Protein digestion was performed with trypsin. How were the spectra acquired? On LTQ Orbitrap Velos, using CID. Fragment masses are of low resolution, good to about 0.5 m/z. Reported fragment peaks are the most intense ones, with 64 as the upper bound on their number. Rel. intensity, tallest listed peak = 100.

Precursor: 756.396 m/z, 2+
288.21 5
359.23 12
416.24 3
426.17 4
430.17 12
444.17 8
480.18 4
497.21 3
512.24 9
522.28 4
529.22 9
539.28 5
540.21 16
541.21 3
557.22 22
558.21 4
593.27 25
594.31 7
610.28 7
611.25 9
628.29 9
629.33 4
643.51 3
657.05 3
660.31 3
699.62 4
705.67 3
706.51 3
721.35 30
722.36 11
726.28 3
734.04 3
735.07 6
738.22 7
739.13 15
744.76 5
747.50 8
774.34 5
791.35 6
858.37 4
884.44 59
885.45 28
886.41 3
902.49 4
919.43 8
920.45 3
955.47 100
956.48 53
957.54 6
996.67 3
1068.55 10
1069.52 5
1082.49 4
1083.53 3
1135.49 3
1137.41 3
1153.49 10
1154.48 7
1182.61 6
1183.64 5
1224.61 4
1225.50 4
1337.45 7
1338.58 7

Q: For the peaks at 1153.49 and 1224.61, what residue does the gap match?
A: The spacing of 71.12 matches alanine (A), whose residue mass is 71.04.

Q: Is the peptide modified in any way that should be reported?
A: No, nothing to report.

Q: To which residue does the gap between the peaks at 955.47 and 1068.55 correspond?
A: The match is leucine or isoleucine (L/I): gap 113.08, residue mass 113.08.

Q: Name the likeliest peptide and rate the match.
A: ISENIAYQYAAIR (confident, 99%)

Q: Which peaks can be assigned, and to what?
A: y2 (288.21) | y3 (359.23) | a4 (416.24) | b4-H2O (426.17) | y4 (430.17) | b4 (444.17) | a5 (529.22) | b5-H2O (539.28) | b5-NH3 (540.21) | b5-NH3 13C (541.21) | b5 (557.22) | b5 13C (558.21) | y5 (593.27) | y5 13C (594.31) | b6-H2O (610.28) | b6-NH3 (611.25) | b6 (628.29) | b6 13C (629.33) | y6 (721.35) | y6 13C (722.36) | p-H2O++ (747.50) | b7-NH3 (774.34) | b7 (791.35) | y7 (884.44) | y7 13C (885.45) | b8 (919.43) | b8 13C (920.45) | y8 (955.47) | y8 13C (956.48) | y9 (1068.55) | y9 13C (1069.52) | b9 (1082.49) | b9 13C (1083.53) | b10-H2O (1135.49) | b10 (1153.49) | b10 13C (1154.48) | y10 (1182.61) | y10 13C (1183.64) | b11 (1224.61)